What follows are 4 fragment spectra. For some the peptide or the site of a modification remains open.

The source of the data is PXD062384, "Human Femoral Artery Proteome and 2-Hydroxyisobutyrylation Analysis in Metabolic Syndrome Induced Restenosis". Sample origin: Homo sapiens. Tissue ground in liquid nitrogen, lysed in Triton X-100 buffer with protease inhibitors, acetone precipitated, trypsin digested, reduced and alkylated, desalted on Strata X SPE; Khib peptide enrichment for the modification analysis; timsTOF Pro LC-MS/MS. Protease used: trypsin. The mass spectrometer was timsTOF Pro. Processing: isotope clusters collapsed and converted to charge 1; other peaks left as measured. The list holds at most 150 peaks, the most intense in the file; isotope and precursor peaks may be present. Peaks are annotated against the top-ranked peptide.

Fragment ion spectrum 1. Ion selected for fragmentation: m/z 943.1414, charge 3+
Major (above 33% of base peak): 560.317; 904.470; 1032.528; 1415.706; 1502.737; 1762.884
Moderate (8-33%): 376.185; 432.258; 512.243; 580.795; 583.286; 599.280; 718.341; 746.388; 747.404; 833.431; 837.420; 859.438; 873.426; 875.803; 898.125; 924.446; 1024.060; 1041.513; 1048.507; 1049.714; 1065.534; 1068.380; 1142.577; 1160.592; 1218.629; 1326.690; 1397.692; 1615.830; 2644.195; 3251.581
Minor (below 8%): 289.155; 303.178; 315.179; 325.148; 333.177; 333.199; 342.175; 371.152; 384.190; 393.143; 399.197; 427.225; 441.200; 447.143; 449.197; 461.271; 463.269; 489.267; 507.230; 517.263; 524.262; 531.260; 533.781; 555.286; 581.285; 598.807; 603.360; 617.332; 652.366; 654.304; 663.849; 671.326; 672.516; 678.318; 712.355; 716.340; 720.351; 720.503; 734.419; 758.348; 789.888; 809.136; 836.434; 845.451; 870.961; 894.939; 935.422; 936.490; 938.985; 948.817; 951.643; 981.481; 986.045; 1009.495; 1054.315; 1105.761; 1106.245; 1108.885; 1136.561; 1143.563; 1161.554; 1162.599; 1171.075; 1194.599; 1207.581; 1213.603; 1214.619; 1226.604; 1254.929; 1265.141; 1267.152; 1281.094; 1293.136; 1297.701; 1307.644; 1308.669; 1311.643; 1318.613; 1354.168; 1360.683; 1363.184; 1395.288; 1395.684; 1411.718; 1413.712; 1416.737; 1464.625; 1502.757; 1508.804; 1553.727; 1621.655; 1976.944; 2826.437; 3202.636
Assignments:
mz,ion
432.258,y4
560.317,y5 +Q
746.388,y6 +W
833.431,y7 +S
904.470,y8 +A
1032.528,y9 +Q
1160.592,y10 +Q
580.795,y10^2+
1415.706,y13 +PSA
1502.737,y14 +S
1615.830,y15 +L
1762.884,y16 +F
1226.604,y22^2+
376.185,b3 +IDF
489.267,b4 +L
718.341,b6 +NN(+0.98)
1065.534,b9 +YAL
315.179,y3-H2O
1142.577,y10-H2O
1143.563,y10-NH3
1213.603,y11-H2O
1397.692,y13-H2O
873.426,y16-NH3^2+
1161.554,y21-NH3^2+
935.422,b8-NH3
1048.507,b9-NH3
1194.599,b10-H2O
1308.669,b11-NH3
1395.684,b12-NH3
384.190,PSAQ internal
393.143,NN(+0.98)Y internal
399.197,AQQA internal
583.286,PSAQQA internal
Interpretation: IDFLNN(+0.98)YALFLSPSAQQASWQVSAR
Chance of being right: 50%
Not ruled out: IDFLN(+0.98)NYALFLSPSAQQASWQVSAR (prob. 50%)
Positional isomers that this scan does not fully resolve.

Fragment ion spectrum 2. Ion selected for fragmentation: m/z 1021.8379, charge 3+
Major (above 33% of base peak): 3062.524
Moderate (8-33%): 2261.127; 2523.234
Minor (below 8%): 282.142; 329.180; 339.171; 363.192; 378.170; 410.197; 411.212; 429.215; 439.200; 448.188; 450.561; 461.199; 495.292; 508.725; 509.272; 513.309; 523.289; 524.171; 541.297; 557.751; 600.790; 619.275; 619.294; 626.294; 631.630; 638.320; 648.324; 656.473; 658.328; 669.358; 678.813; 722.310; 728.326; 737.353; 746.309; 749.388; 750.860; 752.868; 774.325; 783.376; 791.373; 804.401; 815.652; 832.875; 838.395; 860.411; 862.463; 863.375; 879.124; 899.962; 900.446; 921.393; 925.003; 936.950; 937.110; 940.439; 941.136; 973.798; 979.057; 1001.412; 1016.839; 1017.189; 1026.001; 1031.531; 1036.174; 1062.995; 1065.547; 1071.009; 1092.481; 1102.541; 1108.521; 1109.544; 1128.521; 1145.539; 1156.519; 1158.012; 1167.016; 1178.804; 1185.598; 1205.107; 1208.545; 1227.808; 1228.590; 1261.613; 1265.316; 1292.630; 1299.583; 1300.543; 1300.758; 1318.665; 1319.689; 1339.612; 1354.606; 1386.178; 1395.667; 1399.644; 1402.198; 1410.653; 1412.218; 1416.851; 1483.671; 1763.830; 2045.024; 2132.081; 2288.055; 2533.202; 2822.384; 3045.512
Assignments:
mz,ion
900.446,y17^2+
1031.531,y19^2+ +YV
1102.541,y21^2+ +AA
2261.127,y22 +G
2523.234,y24 +DF
1318.665,y25^2+ +I
941.136,y28^3+ +GGA
541.297,b6
860.411,b9 +DFG
1065.547,b21^2+
1395.667,b28^2+
2045.024,y19-NH3
1402.198,y28-H2O^2+
282.142,b3-H2O
339.171,b4-H2O
410.197,b5-H2O
523.289,b6-H2O
638.320,b7-H2O
Interpretation: ELGGAIDFGAAYVLEQASSHIGN(+0.98)STQATVR
Chance of being right: 40%
Not ruled out: ELGGAIDFGAAYVLEQASSHIGNSTQ(+0.98)ATVR (prob. 15%); ELGGAIDFGAAYVLEQ(+0.98)ASSHIGNSTQATVR (prob. 10%)
Positional isomers that this scan does not fully resolve.

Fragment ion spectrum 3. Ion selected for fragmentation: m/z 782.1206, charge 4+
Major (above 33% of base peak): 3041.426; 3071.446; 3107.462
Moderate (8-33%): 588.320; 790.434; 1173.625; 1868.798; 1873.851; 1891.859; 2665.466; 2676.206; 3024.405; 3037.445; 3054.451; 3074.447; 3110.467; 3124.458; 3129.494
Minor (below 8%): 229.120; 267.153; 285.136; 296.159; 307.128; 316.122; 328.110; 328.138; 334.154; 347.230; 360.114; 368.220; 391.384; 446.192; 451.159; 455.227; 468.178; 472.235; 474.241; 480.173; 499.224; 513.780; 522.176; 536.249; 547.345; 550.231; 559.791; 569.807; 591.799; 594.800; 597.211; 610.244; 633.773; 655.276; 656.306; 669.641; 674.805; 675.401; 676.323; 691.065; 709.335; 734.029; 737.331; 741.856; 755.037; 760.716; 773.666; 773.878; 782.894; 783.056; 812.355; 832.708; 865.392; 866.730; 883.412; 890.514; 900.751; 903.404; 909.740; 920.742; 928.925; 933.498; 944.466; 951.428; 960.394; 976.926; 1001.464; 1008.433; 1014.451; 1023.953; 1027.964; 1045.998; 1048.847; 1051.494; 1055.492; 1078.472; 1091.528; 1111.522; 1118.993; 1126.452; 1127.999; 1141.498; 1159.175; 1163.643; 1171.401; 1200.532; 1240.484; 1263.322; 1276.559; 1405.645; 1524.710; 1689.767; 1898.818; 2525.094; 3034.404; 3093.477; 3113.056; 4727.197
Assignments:
mz,ion
347.230,y3 +TVK
547.345,y5 +VT
675.401,y6 +Q
790.434,y7 +D
513.780,y9^2+ +HV
1173.625,y10 +F
773.878,y13^2+ +EED
1891.859,y16 +DTE
1091.528,y17^2+ +K(+162.05)
472.235,b3 +WER
944.466,b7
976.926,b14^2+
1118.993,b16^2+ +FH
1873.851,y16-H2O
Interpretation: WERPFEVK(+162.05)DTEEEDFHVDQVTTVK
Chance of being right: 40%

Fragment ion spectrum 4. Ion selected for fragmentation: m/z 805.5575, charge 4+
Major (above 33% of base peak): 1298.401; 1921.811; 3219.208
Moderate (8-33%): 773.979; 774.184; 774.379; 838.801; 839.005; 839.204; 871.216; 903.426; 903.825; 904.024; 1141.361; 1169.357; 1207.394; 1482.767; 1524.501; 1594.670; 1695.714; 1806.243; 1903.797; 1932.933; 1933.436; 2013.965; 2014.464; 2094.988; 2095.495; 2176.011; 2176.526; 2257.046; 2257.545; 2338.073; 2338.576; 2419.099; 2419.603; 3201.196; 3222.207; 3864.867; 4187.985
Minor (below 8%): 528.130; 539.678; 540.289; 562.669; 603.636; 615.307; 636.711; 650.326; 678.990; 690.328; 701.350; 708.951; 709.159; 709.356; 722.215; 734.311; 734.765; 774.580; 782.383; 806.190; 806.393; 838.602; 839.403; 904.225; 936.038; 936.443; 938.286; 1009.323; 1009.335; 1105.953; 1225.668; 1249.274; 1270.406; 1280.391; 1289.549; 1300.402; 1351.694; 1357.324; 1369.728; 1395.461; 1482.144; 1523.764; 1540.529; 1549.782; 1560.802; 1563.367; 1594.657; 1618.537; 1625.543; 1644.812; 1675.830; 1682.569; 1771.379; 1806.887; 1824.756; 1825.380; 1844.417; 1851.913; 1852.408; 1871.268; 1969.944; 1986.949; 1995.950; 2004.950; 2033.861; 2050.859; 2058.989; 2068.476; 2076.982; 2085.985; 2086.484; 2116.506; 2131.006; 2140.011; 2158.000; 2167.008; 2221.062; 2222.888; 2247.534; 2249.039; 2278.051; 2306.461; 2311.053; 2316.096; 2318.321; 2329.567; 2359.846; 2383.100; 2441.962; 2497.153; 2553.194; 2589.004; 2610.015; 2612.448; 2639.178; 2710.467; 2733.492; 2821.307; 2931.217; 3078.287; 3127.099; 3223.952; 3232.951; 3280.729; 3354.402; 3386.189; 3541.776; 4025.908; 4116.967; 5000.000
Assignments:
mz,ion
1594.670,y14
1695.714,y15 +T
1824.756,y16 +E
1921.811,y17 +P
2050.859,y18 +E
1105.953,y19^2+ +C(+57.02)
528.130,b4
722.215,b6 +GH
938.286,b8 +SE
1009.323,b9 +A
1169.357,b10 +C(+57.02)
1298.401,b11 +E
1395.461,b12 +P
1524.501,b13 +E
1625.543,b14 +T
1682.569,b15 +G
1289.549,y11-NH3
1903.797,y17-H2O
1280.391,b11-H2O
1141.361,a10
1270.406,a11
3219.208,p
Interpretation: C(+39.99)SC(+57.02)HGHSEAC(+57.02)EPETGAC(+57.02)QGC(+57.02)QHHTEGPR
Chance of being right: 35%